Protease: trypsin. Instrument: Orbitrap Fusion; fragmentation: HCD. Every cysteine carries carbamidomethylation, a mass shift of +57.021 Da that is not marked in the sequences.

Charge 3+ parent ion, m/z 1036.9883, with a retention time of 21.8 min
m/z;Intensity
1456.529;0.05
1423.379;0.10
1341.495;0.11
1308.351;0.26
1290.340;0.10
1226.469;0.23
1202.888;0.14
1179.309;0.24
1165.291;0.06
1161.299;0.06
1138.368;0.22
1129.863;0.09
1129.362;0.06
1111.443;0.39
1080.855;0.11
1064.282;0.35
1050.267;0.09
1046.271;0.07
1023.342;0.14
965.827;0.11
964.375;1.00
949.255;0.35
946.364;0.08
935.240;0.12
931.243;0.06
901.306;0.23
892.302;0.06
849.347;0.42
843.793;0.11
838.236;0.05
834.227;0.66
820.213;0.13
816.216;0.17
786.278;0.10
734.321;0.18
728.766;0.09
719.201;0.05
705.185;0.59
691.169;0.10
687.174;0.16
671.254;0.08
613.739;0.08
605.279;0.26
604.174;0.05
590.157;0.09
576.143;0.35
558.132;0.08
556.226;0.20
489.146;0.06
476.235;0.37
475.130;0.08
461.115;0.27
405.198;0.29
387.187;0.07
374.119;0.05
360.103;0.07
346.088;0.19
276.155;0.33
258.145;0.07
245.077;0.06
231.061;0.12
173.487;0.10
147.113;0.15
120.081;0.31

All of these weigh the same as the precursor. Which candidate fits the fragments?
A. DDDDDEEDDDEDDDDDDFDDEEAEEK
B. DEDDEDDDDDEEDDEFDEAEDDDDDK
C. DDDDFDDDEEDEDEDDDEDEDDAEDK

Result: A, DDDDDEEDDDEDDDDDDFDDEEAEEK.

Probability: 99%
Labelled peaks:
| m/z | ion |
|---|---|
| 120.081 | immonium F |
| 147.113 | y(1) |
| 231.061 | b(2) |
| 245.077 | int. DE |
| 258.145 | y(2)-H2O |
| 276.155 | y(2) |
| 346.088 | b(3) |
| 360.103 | int. DDE |
| 374.119 | int. DEE |
| 387.187 | y(3)-H2O |
| 405.198 | y(3) |
| 461.115 | b(4) |
| 475.130 | int. DDDE |
| 476.235 | y(4) |
| 489.146 | int. DDEE |
| 556.226 | y(9)++ |
| 558.132 | b(5)-H2O |
| 576.143 | b(5) |
| 605.279 | y(5) |
| 613.739 | y(10)++ |
| 671.254 | y(11)++ |
| 687.174 | b(6)-H2O |
| 705.185 | b(6) |
| 728.766 | y(12)++ |
| 734.321 | y(6) |
| 786.278 | y(13)++ |
| 816.216 | b(7)-H2O |
| 834.227 | b(7) |
| 843.793 | y(14)++ |
| 849.347 | y(7) |
| 892.302 | y(15)-H2O++ |
| 901.306 | y(15)++ |
| 931.243 | b(8)-H2O |
| 946.364 | y(8)-H2O |
| 949.255 | b(8) |
| 964.375 | y(8) |
| 965.827 | y(16)++ |
| 1023.342 | y(17)++ |
| 1046.271 | b(9)-H2O |
| 1064.282 | b(9) |
| 1080.855 | y(18)++ |
| 1111.443 | y(9) |
| 1129.362 | y(19)-H2O++ |
| 1129.863 | y(19)-NH3++ |
| 1138.368 | y(19)++ |
| 1161.299 | b(10)-H2O |
| 1179.309 | b(10) |
| 1202.888 | y(20)++ |
| 1226.469 | y(10) |
| 1290.340 | b(11)-H2O |
| 1308.351 | b(11) |
| 1341.495 | y(11) |
| 1423.379 | b(12) |
| 1456.529 | y(12) |